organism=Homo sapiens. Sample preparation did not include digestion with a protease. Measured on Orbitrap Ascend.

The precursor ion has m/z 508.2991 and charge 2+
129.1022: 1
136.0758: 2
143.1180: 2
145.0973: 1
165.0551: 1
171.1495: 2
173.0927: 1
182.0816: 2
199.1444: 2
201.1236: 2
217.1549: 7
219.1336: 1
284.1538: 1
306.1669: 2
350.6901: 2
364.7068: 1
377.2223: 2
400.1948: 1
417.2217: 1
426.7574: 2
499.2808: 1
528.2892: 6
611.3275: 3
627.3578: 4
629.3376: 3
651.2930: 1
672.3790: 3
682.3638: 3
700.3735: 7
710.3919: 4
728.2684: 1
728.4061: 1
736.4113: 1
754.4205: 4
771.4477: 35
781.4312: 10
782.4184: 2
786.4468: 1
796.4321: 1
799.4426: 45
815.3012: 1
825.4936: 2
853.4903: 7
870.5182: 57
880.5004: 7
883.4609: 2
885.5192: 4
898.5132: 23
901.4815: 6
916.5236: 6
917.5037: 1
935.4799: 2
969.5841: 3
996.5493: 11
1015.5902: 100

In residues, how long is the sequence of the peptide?
Number of residues: 9.

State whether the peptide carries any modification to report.
No, nothing to report.

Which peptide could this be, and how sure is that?
RENKTAVVV
Match confidence: secure, 99%

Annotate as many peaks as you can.
217.15 [y2]; 400.19 [b3]; 528.29 [b4]; 629.34 [b5]; 700.37 [b6]; 350.69 [b6^2]; 799.44 [b7]; 898.51 [b8]; 199.14 [y2-H2O]; 611.33 [b5-H2O]; 306.17 [b5-H2O^2]; 682.36 [b6-H2O]; 781.43 [b7-H2O]; 782.42 [b7-NH3]; 880.50 [b8-H2O]; 672.38 [a6]; 771.45 [a7]; 870.52 [a8]; 1015.59 [parent]

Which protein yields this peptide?
Large ribosomal subunit protein eL18 (RPL18, Q07020), residues 75 to 83.